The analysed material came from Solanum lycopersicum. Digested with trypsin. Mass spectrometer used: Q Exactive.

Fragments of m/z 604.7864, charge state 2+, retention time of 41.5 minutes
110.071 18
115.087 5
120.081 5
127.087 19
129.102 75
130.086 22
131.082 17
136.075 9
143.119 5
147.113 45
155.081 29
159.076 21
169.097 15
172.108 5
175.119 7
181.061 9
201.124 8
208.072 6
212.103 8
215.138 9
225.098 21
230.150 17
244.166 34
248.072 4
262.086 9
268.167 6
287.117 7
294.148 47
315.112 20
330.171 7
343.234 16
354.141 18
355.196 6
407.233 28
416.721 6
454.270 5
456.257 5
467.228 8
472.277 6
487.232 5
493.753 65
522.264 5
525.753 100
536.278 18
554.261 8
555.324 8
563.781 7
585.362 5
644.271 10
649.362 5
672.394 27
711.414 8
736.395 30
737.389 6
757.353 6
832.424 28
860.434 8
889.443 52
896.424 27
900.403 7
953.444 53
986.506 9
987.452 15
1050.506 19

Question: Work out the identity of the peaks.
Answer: 129.102 y_1-18 | 130.086 y_1-17 | 131.082 a_2 | 147.113 y_1 | 159.076 b_2 | 212.103 internal GPG | 230.150 y_2-64 | 294.148 y_2 | 315.112 internal PGC[Carbamidomethyl] | 343.234 y_3-64 | 407.233 y_3 | 472.277 y_4-64 | 493.753 y_9-64^2+ | 522.264 y_10-64^2+ | 525.753 y_9^2+ | 536.278 y_4 | 554.261 y_10^2+ | 585.362 y_5-64 | 644.271 internal PGC[Carbamidomethyl]SIE | 649.362 y_5 | 672.394 y_6-64 | 736.395 y_6 | 832.424 y_7-64 | 889.443 y_8-64 | 896.424 y_7 | 953.444 y_8 | 986.506 y_9-64 | 1050.506 y_9

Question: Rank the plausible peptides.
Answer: TGPGC[Carbamidomethyl]SIELM[Oxidation]K, probability 99%

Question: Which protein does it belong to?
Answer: Neutral leucine aminopeptidase, chloroplastic (LapN, Q42876), residues 352 to 362.

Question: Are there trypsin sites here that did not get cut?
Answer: Missed sites: 0.